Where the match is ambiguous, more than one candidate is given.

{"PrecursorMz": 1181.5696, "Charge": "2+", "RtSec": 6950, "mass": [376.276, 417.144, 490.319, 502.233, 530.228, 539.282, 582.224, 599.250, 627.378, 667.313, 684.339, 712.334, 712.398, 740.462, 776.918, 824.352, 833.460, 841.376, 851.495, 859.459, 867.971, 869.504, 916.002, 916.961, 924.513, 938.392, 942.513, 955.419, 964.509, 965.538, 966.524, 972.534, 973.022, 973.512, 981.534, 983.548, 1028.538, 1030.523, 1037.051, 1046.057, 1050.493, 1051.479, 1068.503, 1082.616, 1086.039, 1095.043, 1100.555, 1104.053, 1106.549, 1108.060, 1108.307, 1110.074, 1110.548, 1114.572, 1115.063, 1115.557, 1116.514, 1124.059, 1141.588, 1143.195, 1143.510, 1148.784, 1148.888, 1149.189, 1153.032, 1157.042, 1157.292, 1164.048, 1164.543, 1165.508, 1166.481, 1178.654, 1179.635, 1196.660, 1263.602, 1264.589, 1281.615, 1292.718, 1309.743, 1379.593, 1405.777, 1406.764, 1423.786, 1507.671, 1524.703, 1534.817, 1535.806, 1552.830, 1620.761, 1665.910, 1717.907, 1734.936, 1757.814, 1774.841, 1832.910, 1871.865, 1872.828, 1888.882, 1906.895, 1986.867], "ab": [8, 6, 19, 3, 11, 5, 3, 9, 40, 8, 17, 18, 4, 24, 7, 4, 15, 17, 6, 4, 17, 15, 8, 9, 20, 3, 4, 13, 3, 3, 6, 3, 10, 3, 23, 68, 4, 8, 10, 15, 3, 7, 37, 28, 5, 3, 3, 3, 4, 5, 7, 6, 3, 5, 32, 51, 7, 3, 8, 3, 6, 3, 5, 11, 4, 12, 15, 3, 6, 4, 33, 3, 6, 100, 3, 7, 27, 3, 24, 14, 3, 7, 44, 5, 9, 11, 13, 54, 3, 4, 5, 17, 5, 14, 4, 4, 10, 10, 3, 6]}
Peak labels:
m/z 376.28: y1 +K(+229.16)
m/z 490.32: y2 +N
m/z 627.38: y3 +H
m/z 740.46: y4 +I
m/z 869.50: y5 +E
m/z 983.55: y6 +N
m/z 1082.62: y7 +V
m/z 1196.66: y8 +N
m/z 1309.74: y9 +I
m/z 1423.79: y10 +N
m/z 712.40: y10^2
m/z 1552.83: y11 +E
m/z 776.92: y11^2
m/z 1665.91: y12 +I
m/z 833.46: y12^2
m/z 1832.91: y13 +S(+79.97)
m/z 916.96: y13^2
m/z 1030.52: y15^2 +NI
m/z 1095.04: y16^2 +E
m/z 417.14: b3 +(+42.01)-MEN
m/z 530.23: b4 +I
m/z 1166.48: b9
m/z 1379.59: b11 +NV
m/z 1872.83: b15
m/z 1986.87: b16 +N
m/z 851.50: y5-H2O
m/z 965.54: y6-H2O
m/z 966.52: y6-NH3
m/z 1178.65: y8-H2O
m/z 1179.64: y8-NH3
m/z 1292.72: y9-NH3
m/z 1405.78: y10-H2O
m/z 1406.76: y10-NH3
m/z 1534.82: y11-H2O
m/z 1535.81: y11-NH3
m/z 1734.94: y13-H3PO4
m/z 867.97: y13-H3PO4^2
m/z 924.51: y14-H3PO4^2
m/z 981.53: y15-H3PO4^2
m/z 1046.06: y16-H3PO4^2
m/z 1086.04: y16-H2O^2
m/z 599.25: b5-H3PO4
m/z 712.33: b6-H3PO4
m/z 841.38: b7-H3PO4
m/z 955.42: b8-H3PO4
m/z 1068.50: b9-H3PO4
m/z 1281.62: b11-H3PO4
m/z 1524.70: b13-H3PO4
m/z 1774.84: b15-H3PO4
m/z 1888.88: b16-H3PO4
m/z 502.23: a4
Proposed peptide: (+42.01)-MENIS(+79.97)IENINVNEIHNK(+229.16) (prob. 0.99)
Modified residues: acetylation on the N-terminus, phosphorylation on S5 and a TMT 6/10/11-plex tag on K17 | Chemical formula: C94[13C]4H162N26[15N]O36PS | Calculated monoisotopic mass: 2361.1239 Da | Mass error: +0.3 ppm | Bonds covered: 16 of 16 | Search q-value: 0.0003 | Source protein: TFIIS N-terminal domain-containing protein (PF3D7_0905800, Q8I391) | Taxon: Plasmodium falciparum | Precursor neutral mass: 2361.125 Da

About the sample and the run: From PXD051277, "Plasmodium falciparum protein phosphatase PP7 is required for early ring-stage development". The specimen is from Plasmodium falciparum 3D7. The protease used was trypsin. Instrument: Orbitrap Eclipse (fragmentation by CID).